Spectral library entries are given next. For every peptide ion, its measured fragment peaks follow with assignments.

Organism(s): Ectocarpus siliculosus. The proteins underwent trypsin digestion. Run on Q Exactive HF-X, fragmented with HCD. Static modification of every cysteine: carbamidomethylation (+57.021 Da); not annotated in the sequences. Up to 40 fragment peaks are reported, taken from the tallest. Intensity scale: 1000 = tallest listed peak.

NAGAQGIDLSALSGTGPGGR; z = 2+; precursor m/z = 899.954
129.10: 229 | 136.08: 165 | 147.11: 102 | 158.09: 187 (a2) | 175.12: 225 (y1)
183.15: 84 | 186.09: 614 (b2) | 200.10: 116 (int. AQ) | 201.12: 111 (int. LS) | 229.12: 91 (int. ID)
243.11: 583 (b3) | 257.12: 118 (int. GAQ) | 286.15: 84 | 314.15: 486 (b4) | 331.17: 113
386.21: 184 (y4) | 414.20: 133 (int. QGID) | 425.18: 123 (b5-NH3) | 442.20: 148 (b5) | 443.24: 297 (y5)
465.17: 82 | 482.20: 206 (b6-NH3) | 499.22: 129 (b6) | 544.29: 106 (y6) | 584.32: 81 (a7)
595.29: 140 (b7-NH3) | 601.30: 405 (y7) | 612.31: 122 (b7) | 688.34: 672 (y8) | 727.33: 101 (b8)
801.42: 381 (y9) | 872.46: 452 (y10) | 891.46: 87 | 959.49: 739 (y11) | 1072.57: 419 (y12)
1187.60: 1000 (y13) | 1300.68: 200 (y14) | 1357.71: 771 (y15) | 1468.75: 137 (y16-NH3) | 1485.77: 192 (y16)
ID confidence: 99%